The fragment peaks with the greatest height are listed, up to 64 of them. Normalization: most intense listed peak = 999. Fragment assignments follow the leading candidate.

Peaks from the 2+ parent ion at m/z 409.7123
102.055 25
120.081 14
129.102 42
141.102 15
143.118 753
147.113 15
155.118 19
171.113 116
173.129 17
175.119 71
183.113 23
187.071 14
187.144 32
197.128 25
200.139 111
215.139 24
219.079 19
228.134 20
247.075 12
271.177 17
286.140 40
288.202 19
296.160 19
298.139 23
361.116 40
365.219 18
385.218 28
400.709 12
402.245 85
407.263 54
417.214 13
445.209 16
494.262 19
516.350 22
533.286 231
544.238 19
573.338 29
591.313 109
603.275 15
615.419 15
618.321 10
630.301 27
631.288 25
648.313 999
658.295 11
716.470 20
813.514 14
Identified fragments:
143.118	a2
171.113	b2
175.119	y1
200.139	int(NI-CO)
219.079	int(DM-CO)
228.134	int(NI)
247.075	int(DM)
271.177	y2-NH3
286.140	b3
288.202	y2
361.116	int(DMN)
385.218	y3-NH3
400.709	parent-H2O^2+
402.245	y3
533.286	y4
630.301	y5-H2O
631.288	y5-NH3
648.313	y5
Hits:
  GIDMNIR: very strong
Modified residues: none | Monoisotopic mass: 817.4116 Da | Mass error: -1.9 ppm | Explained intensity: 79% | Backbone bonds with an ion: 5 of 6 | Protein: ABC transporter related (Amuc_1760, B2UMM2) | Residues: 30-36
Further peaks fit a co-eluting peptide: EIVAPTVAGLKK, charge 3, m/z 409.26; its peaks: y1 147.113, y5 516.350, y6 615.419, y7 716.470, y8 813.514

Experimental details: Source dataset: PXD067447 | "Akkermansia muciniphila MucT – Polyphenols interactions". The sample was taken from Akkermansia muciniphila ATCC BAA-835. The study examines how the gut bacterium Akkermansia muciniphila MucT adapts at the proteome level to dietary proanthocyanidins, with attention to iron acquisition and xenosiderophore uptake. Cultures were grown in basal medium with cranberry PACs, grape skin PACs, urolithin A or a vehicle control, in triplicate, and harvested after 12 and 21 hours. Enzyme used for proteolysis: trypsin. For these measurements the instrument was Orbitrap Exploris 480 and fragmentation was done by HCD.